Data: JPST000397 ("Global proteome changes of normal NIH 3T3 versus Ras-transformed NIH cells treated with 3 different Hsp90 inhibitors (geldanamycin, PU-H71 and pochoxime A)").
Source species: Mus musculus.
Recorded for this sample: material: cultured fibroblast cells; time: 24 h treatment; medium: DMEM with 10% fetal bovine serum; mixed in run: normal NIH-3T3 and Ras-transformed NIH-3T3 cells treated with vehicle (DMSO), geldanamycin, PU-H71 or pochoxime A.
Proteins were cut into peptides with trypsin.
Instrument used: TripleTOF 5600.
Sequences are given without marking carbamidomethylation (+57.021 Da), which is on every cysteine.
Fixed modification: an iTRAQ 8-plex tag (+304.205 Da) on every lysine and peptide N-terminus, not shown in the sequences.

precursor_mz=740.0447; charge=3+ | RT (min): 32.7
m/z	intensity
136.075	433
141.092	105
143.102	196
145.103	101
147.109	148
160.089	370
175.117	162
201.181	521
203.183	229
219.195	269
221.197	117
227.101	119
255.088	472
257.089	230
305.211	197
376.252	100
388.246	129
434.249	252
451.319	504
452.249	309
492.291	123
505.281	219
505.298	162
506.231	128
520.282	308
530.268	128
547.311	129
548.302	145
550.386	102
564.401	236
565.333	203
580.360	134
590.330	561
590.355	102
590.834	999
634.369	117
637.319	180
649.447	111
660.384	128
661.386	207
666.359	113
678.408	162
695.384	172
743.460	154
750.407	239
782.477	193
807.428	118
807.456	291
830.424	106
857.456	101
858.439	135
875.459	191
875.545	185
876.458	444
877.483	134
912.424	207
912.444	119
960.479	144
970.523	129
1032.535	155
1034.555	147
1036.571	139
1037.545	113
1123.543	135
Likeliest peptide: M(ox)LLEYTDSSYDEK - 90%
Modifications: oxidation on M1 | Formula: C83[13C]14H152N20[15N]2O34S | Cleavages seen: 9 of 12 | Protein match: Glutathione S-transferase Mu 1 (Gstm1, P10649) | Taxon: Mus musculus | Measured neutral mass: 2217.112 Da
Fragment assignments: 451.319: y1; 136.075: imm(Y); 452.249: b1; 807.456: b4; 565.333: b2; 305.211: cleaved tag; 695.384: y3; 678.408: b3; 743.460: b4-CH4SO; 858.439: y4; 580.360: y2; 970.523: b5; 547.311: b2-H2O